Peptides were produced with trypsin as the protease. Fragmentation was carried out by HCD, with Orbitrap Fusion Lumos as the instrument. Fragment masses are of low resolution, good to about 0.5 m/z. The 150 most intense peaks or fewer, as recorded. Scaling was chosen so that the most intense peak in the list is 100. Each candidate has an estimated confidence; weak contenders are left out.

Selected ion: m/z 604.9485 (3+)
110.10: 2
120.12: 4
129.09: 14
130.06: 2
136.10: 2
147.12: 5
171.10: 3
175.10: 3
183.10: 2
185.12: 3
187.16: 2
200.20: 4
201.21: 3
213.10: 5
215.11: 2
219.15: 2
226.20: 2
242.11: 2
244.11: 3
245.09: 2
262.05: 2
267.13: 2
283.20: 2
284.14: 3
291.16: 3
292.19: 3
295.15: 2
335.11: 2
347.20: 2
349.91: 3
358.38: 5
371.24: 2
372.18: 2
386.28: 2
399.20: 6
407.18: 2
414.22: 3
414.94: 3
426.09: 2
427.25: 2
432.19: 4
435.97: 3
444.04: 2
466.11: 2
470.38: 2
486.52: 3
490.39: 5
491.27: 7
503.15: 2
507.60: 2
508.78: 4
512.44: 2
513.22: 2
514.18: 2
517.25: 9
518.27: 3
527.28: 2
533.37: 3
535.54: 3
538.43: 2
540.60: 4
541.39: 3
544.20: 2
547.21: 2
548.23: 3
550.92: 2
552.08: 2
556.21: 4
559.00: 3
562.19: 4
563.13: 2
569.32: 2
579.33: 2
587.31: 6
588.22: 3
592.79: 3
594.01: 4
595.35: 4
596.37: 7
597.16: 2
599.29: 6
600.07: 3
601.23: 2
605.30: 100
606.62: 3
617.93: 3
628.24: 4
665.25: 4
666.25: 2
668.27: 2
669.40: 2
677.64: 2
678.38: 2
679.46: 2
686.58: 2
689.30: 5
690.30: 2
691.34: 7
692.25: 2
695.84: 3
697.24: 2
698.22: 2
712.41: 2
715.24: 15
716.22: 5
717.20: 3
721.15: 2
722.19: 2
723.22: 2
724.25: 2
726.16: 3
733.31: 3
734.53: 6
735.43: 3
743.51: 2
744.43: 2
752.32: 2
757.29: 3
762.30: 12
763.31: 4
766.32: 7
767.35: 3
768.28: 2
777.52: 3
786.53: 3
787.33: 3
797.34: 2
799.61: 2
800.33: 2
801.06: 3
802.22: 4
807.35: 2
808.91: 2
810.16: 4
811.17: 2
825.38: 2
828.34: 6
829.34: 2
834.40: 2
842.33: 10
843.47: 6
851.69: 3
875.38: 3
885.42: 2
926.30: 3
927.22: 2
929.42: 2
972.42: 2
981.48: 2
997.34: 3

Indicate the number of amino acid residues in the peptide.
The peptide has 16 residues.

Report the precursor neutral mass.
1811.824 Da, obtained as 3 × (m/z − 1.00728).

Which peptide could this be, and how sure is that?
GDKMFFASTLSNDHSR [very strong]

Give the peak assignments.
715.24 = y6; 691.34 = y12^2; 399.20 = y3; 599.29 = precursor-H2O^3; 828.34 = y7; 716.22 = y6+i; 358.38 = y6^2; 120.12 = imm(F); 508.78 = y9^2; 432.19 = b4; 628.24 = y5; 175.10 = y1; 726.16 = b6; 617.93 = y11^2; 514.18 = y4; 262.05 = y2; 829.34 = y7+i; 929.42 = y8; 579.33 = b5; 110.10 = imm(H); 797.34 = b7; 544.20 = y10^2